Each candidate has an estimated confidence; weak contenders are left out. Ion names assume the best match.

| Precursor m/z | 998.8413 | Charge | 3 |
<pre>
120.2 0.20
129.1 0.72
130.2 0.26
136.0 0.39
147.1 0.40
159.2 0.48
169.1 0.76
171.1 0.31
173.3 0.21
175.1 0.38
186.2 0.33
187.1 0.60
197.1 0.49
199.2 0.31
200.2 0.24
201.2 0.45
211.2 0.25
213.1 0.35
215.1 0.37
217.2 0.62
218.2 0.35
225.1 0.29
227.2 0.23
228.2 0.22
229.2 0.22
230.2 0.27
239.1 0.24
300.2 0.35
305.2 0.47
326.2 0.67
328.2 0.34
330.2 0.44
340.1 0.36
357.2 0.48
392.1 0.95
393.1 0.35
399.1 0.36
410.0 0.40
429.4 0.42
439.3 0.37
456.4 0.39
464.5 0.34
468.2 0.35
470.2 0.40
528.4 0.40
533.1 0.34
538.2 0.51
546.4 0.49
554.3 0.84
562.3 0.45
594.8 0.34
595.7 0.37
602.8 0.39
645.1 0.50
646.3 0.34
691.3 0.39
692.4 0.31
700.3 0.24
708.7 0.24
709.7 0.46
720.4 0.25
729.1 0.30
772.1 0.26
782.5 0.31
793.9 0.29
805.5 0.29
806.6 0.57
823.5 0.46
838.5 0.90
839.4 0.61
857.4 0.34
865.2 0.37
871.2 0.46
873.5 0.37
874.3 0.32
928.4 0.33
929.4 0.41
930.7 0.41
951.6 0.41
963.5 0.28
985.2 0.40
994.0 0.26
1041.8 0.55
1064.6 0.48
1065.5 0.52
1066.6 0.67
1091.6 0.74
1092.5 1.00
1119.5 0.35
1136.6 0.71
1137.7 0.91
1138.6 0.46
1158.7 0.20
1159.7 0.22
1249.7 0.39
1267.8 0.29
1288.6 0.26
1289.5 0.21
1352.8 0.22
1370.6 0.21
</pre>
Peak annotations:
y4+	392.1
y8+	838.5
b9+	1091.6
y1-H2O+	129.1
y11+	1136.6
y8+ iso1	839.4
y10+	1065.5
b9++	546.4
y3+	305.2
y6+	562.3
b7++	429.4
y9+	951.6
y1+	147.1
y12+	1249.7
immonium Y	136.0
y7+	691.3
b15++	873.5
y4+ iso1	393.1
y2+	218.2
b10++	594.8
b7+	857.4
b8+	928.4
b6+	720.4
b12++	708.7
immonium F	120.2
Top candidate: KYDLAEHAYPVELDTLANLFEGISSAK
Est. probability: 99%
Alternatives: -
Modified residues: none
Calculated monoisotopic mass: 2993.5022 Da
Mass error: -0.0 ppm
Explained intensity: 29%
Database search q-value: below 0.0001
Protein: Acyl-CoA dehydrogenase (fadE23, I7G5N6)
Residues: 32-58
Organism: Mycolicibacterium smegmatis
Observed mass: 2993.502 Da

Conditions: The sample is from Mycolicibacterium smegmatis. Cells grown in 7H9 to OD600 0.8, lysed by lysozyme, bead-beating and sonication; proteins run briefly on SDS-PAGE, in-gel trypsin digestion; nanoLC on Orbitrap Fusion, HCD, label-free. Protein digestion was performed with trypsin. Data acquired on Orbitrap Fusion. MS2 resolution: low (0.5 m/z tolerance).